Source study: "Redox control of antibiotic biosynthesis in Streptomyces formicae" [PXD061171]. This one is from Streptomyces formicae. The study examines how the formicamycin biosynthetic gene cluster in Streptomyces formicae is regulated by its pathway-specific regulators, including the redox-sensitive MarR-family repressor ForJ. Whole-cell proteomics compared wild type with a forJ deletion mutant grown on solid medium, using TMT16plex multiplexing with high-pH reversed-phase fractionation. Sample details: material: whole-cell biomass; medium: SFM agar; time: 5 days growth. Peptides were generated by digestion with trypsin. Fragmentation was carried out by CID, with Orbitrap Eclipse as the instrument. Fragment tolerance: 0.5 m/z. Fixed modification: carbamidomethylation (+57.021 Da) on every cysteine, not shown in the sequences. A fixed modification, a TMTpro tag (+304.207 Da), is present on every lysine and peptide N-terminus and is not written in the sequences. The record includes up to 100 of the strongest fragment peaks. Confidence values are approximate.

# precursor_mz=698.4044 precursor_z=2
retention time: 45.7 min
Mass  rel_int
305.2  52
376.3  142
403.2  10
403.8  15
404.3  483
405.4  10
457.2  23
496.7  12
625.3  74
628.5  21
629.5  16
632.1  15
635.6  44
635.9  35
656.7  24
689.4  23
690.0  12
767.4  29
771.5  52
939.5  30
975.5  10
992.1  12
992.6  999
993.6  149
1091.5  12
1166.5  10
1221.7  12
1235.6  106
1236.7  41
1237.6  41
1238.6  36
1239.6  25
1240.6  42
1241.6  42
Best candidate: VPQAAPAPGGAR - good
Chemical formula: C55[13C]7H103N17[15N]2O17; Precursor error: -0.9 ppm; Cleavages seen: 5 of 11; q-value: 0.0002; Protein: Uncharacterized protein (KY5_6407c, A0A291QJ05); Species: Streptomyces formicae; Precursor neutral mass: 1394.794 Da; Residues whose order the peaks leave open: P2-Q3, P6-A7, P8-A11
Ions assigned: a(1)+ = 376.3, b(1)+ = 404.3, b(1)+ iso1 = 405.4, y(5)+ = 457.2, y(7)+ = 625.3, precursor-H2O++ = 689.4, y(9)+ = 767.4, b(5)+ = 771.5, b(7)+ = 939.5, y(11)+ = 992.6, y(11)+ iso1 = 993.6, b(11)+ = 1221.7